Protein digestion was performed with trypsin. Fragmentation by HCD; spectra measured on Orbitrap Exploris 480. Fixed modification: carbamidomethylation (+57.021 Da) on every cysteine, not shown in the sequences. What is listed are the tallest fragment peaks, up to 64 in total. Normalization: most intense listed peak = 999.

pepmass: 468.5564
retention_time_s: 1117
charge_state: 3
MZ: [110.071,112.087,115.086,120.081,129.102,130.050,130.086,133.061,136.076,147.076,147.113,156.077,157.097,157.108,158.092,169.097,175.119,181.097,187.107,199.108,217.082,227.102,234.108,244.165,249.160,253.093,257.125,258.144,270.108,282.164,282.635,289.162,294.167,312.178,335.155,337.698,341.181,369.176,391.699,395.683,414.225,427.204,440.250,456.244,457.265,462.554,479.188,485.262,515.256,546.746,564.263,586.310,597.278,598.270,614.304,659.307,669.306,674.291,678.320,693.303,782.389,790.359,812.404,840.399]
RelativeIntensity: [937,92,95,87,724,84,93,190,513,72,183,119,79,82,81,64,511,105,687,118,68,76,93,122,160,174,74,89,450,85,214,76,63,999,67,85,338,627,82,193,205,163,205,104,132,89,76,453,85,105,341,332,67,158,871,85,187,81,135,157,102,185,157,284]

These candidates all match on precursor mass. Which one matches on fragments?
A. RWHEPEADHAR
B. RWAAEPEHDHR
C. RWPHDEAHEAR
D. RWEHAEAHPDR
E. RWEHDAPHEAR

B.

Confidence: 0.99
Interpreted peaks:
110.07 → immonium H
112.09 → immonium R-NH3
157.11 → y1-H2O
158.09 → y1-NH3
175.12 → y1
199.11 → internal EP-CO
227.10 → internal EP
253.09 → internal HD
282.64 → y4(2+)
294.17 → y2-H2O
312.18 → y2
369.18 → internal AAEP
395.68 → y6(2+)
414.23 → b3
427.20 → y3
457.27 → a4
462.55 → precursor-H2O(3+)
479.19 → internal PEHD
485.26 → b4
546.75 → b9(2+)
564.26 → y4
586.31 → a5
597.28 → b5-NH3
614.30 → b5
693.30 → y5
790.36 → y6
812.40 → a7
840.40 → b7